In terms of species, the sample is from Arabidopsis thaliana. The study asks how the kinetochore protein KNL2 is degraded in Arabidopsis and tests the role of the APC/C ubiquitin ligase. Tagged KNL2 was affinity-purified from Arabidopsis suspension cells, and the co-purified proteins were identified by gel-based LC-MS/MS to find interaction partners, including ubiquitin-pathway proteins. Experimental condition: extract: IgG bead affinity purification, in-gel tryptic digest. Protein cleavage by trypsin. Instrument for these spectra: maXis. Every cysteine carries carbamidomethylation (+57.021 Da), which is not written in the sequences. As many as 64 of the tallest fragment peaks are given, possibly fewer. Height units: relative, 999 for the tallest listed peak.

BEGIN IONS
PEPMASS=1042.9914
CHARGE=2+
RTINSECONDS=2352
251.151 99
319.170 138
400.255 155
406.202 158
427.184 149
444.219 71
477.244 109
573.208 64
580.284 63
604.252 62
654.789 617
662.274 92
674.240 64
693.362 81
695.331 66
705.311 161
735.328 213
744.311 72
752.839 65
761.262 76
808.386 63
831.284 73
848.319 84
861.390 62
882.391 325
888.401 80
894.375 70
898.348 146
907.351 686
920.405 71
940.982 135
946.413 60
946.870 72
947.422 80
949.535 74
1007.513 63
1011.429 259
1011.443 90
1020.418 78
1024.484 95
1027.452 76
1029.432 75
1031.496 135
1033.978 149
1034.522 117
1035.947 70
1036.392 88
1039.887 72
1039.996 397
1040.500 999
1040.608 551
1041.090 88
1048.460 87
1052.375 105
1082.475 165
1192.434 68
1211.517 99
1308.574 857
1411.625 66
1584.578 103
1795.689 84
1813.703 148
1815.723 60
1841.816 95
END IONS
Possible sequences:
#1 HIAEEIDENSPTFSDGVPK (good, 90%)
PTMs: none; Formula: C90H137N23O34; Calculated mass: 2083.9698 Da; Error: -0.8 ppm; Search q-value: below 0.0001; Residues whose order the peaks leave open: H1-I2, E8-N9, S10-D15, G16-V17, P18-K19
Labelled peaks:
400.26,y4
1034.52,y10
882.39,y16++
251.15,b2
580.28,b5
693.36,b6
808.39,b7
1841.82,b17
1033.98,precursor-H2O++